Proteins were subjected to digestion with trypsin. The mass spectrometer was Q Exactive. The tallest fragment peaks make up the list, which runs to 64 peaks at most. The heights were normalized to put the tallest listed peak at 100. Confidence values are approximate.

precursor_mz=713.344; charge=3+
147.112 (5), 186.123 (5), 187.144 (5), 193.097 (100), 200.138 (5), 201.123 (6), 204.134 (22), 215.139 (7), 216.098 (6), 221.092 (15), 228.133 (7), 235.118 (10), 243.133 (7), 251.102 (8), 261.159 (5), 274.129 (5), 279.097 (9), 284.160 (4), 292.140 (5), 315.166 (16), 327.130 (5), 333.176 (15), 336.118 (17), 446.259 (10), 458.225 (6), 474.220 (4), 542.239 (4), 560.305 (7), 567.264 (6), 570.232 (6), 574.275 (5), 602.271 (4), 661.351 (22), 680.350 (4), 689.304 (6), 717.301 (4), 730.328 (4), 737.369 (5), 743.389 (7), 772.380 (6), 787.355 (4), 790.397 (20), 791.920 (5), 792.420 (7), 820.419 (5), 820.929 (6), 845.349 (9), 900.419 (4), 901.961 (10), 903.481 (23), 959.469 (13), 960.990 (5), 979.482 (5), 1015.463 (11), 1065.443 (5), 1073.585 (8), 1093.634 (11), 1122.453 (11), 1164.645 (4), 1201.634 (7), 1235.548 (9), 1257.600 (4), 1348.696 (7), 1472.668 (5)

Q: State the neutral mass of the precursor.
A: Using (m/z − 1.00728) × 3, the mass is 2137.010 Da.

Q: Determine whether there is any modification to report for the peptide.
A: None.

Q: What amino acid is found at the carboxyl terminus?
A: Lysine (K).

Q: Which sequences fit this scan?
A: GYDYGPHFQGILETNLEGK
Reliability: 99%
Runners-up: n/a

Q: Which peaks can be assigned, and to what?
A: 147.112 = y1+, 186.123 = y2-H2O+, 193.097 = a2+, 200.138 = int(NL-CO), 204.134 = y2+, 215.139 = int(LE-CO), 216.098 = int(TN), 221.092 = b2+, 228.133 = int(NL), 235.118 = int(PH), 243.133 = int(LE), 251.102 = int(YD-CO), 279.097 = int(YD), 292.140 = int(GPH), 315.166 = y3-H2O+, 333.176 = y3+, 336.118 = b3+, 446.259 = y4+, 458.225 = int(LETN), 560.305 = y5+, 567.264 = int(PHFQG), 661.351 = y6+, 680.350 = int(PHFQGI), 730.328 = b13-H2O++, 743.389 = y13++, 772.380 = y7-H2O+, 790.397 = y7+, 791.920 = y14++, 792.420 = y14++ isotope, 820.419 = y15++, 901.961 = y16++, 903.481 = y8+, 959.469 = y17++, 1065.443 = b9+, 1073.585 = y10+, 1122.453 = b10+, 1201.634 = y11+, 1235.548 = b11+, 1348.696 = y12+

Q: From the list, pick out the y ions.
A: y1, y2, y3, y4, y5, y6, y7, y8, y10, y11, y12, y13, y14, y15, y16 and y17.

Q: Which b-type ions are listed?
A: b2, b3, b9, b10 and b11.

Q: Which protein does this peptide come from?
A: Fatty acid synthase (A0A8C0RN63), residues 1204 to 1222 (not unique: other genes encoding it, 3).

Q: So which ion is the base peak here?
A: The ion a2+ gives the peak at m/z 193.097; it corresponds to the first 2 residues (GY), charge 1+, minus CO.